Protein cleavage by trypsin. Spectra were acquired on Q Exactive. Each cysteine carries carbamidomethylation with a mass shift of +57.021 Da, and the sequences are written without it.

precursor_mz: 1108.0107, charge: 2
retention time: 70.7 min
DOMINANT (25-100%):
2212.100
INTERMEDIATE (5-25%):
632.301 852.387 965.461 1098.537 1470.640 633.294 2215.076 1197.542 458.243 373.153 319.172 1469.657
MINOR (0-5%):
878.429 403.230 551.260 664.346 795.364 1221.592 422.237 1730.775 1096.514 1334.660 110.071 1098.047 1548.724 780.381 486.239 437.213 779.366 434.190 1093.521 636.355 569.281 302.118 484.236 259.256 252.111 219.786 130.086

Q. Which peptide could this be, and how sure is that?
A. GPM(ox)AIM(ox)ISNATMLGYPTDSGR
Posterior probability: 99%
Also possible: none

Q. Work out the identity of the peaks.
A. 319.172 y_3 +SGR | 632.301 y_6 +PTD | 795.364 y_7 +Y | 852.387 y_8 +G | 965.461 y_9 +L | 1096.514 y_10 +M | 1197.542 y_11 +T | 1469.657 y_14 +SNA | 302.118 b_3 +GPM(ox) | 373.153 b_4 +A | 486.239 b_5 +I | 422.237 b_5-CH4SO | 458.243 a_5